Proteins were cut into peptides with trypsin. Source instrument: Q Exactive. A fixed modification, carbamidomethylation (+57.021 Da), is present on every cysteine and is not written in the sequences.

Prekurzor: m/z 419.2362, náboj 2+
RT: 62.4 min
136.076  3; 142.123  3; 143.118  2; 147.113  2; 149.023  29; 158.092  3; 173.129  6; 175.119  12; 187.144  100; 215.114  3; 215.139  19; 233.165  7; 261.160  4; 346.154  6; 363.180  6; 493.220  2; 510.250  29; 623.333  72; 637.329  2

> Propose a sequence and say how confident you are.
1) TIIFMGR: 98%

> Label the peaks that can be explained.
a2 187.144, y5 623.333, y4 510.250, b2 215.139, y1 175.119, int IF-CO 233.165, y3 363.180, y3-NH3 346.154, int IF 261.160, y2-NH3 215.114, y1-NH3 158.092, y4-NH3 493.220

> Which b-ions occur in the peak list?
b2.

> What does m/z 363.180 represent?
m/z 363.180 = y3; the last 3 residues (MGR), charge 1+.

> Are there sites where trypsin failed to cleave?
Zero missed sites.

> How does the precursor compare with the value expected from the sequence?
A theoretical m/z of 419.2362 puts the error at 0.0 ppm.